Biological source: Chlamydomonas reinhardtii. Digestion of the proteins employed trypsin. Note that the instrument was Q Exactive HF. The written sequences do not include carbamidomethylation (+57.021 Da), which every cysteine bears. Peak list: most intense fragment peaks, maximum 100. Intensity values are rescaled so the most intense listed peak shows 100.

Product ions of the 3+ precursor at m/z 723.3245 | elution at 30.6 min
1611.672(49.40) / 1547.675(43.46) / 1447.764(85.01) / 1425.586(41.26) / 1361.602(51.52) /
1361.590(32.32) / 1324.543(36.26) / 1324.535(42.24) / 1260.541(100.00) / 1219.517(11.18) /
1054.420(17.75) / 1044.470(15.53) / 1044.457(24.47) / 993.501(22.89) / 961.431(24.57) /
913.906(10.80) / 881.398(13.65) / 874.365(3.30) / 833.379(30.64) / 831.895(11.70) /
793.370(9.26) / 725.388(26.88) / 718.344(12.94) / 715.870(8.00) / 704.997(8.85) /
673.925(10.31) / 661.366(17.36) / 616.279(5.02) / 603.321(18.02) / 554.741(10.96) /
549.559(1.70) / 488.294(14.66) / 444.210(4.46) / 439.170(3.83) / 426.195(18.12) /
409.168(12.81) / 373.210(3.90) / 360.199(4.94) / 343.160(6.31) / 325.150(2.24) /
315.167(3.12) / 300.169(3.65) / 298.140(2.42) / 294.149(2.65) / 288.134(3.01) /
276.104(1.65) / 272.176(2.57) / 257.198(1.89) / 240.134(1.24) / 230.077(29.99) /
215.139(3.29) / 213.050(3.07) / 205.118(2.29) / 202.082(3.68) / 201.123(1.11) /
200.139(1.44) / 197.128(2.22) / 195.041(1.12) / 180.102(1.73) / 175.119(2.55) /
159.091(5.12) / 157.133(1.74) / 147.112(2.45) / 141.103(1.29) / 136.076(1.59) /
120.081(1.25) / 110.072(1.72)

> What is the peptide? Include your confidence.
* DNLTLWTSEM[+15.9949]QDDDKNRA: very high, 99%

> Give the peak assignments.
y11-CH4SO at 1260.541 | y13 at 1611.672 | y13-CH4SO at 1547.675 | y12 at 1425.586 | y11 at 1324.543 | y12-CH4SO at 1361.590 | y7 at 833.379 | b2 at 230.077 | y8 at 961.431 | b4-H2O at 426.195 | y5 at 603.321 | y9-CH4SO at 1044.470 | y4 at 488.294 | y6 at 718.344 | y10-H2O at 1219.517 | y9²⁺ at 554.741 | b3 at 343.160 | Imm-W at 159.091 | y3 at 360.199 | b4 at 444.210 | a2 at 202.082 | a3 at 315.167 | b2-NH3 at 213.050 | b3-H2O at 325.150

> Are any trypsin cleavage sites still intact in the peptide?
The sequence shows 2: after K15 and R17.

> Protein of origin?
14-3-3-like protein (erb14, Q7X7A7), residues 230 to 247.

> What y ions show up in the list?
y3, y4, y5, y6, y7, y8, y9, y11, y12 and y13.